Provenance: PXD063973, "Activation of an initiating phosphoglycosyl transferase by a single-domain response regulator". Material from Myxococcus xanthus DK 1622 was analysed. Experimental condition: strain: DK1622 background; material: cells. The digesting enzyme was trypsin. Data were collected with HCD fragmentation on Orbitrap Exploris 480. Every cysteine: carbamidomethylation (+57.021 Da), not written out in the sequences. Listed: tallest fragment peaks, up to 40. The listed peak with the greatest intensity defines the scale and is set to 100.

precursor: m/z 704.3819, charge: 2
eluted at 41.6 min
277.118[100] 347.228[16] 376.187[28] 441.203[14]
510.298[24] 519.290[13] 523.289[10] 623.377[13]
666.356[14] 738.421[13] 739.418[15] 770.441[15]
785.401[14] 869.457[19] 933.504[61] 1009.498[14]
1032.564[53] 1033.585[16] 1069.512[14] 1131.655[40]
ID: FEVVYFLYSLK
Assignment confidence: secure, 99%
Theoretical neutral mass: 1406.7486 Da
Intensity explained: 74%
Cleavages seen: 7 of 10
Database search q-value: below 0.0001
Observed mass: 1406.749 Da
Order not shown by the fragments: F1-E2, S9-K11
Explained peaks: y3 = 347.228, y4 = 510.298, y5 = 623.377, y6 = 770.441, y7 = 933.504, y8 = 1032.564, y9 = 1131.655, b2 = 277.118, b3 = 376.187, b6 = 785.401, internal VYFL = 523.289